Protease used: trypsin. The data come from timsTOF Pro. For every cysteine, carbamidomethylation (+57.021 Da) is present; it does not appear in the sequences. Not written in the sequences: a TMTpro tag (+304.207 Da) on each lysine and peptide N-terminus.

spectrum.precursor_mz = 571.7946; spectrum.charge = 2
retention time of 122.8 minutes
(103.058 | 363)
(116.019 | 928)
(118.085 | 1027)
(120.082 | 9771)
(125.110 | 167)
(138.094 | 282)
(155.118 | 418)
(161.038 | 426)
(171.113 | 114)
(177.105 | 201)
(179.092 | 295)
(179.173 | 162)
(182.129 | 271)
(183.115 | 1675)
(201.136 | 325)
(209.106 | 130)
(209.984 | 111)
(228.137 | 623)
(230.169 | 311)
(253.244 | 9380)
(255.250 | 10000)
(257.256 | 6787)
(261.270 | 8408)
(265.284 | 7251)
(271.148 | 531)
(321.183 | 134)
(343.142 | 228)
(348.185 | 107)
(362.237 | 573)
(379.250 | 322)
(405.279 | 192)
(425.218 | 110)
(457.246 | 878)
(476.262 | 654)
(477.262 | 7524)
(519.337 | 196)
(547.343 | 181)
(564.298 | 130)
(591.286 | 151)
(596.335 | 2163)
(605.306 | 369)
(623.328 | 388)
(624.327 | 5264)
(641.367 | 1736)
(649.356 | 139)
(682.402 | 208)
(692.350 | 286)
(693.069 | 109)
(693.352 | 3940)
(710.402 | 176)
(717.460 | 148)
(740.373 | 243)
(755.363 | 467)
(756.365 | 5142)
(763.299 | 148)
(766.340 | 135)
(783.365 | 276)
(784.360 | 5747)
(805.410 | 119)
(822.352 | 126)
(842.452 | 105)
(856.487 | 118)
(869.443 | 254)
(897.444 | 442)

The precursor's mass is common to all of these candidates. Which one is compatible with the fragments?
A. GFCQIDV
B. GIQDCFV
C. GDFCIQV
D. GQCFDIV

(C)
Matched b and y ions per candidate: 2 for A, 2 for B, 6 for C and 2 for D.

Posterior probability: 95%
Explained peaks: {"118.09": "y1", "120.08": "immonium F", "362.24": "b1", "477.26": "b2", "596.34": "a3", "624.33": "b3", "756.37": "a4", "766.34": "b4-18", "784.36": "b4", "869.44": "a5", "897.44": "b5"}